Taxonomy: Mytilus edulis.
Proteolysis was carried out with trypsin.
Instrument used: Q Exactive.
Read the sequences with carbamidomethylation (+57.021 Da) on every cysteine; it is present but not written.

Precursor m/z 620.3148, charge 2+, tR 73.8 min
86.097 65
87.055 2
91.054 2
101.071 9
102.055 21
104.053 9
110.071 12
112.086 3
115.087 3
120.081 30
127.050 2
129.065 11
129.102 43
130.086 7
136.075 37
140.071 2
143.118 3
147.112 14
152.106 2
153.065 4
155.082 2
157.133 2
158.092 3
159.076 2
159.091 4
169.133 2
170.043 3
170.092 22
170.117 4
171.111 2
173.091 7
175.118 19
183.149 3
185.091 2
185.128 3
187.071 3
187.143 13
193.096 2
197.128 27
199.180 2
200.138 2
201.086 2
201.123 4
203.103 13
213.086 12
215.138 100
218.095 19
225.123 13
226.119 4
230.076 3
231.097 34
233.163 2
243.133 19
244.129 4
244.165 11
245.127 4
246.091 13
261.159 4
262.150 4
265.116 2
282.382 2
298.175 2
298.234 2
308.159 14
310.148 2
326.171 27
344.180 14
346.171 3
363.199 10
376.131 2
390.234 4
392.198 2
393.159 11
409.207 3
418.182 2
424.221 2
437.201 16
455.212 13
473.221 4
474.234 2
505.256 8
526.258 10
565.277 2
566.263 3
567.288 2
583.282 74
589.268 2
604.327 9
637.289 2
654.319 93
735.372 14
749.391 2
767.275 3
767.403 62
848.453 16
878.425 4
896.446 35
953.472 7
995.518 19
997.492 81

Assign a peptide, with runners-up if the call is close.
1. EITELAGYTSR - 99%

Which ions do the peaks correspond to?
215.138 a2, 654.319 y6, 997.492 y9, 583.282 y5, 86.097 L/I immonium, 767.403 y7, 136.075 Y immonium, 896.446 y8, 231.097 internal TE, 326.171 b3-H2O, 102.055 a1, 243.133 b2, 175.118 y1, 344.180 b3, 225.123 b2-H2O, 203.103 internal TE-CO, 455.212 b4-H2O, 213.086 internal TE-H2O, 129.065 internal AG, 363.199 y3, 526.258 y4, 101.071 internal AG-CO, 473.221 b4, 262.150 y2, 346.171 y3-NH3, 158.092 y1-NH3, 185.128 internal LA, 112.086 R-NH3 immonium, 157.133 internal LA-CO, 565.277 y5-H2O, 749.391 y7-H2O, 637.289 y6-NH3, 265.116 internal YT

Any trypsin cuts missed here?
No.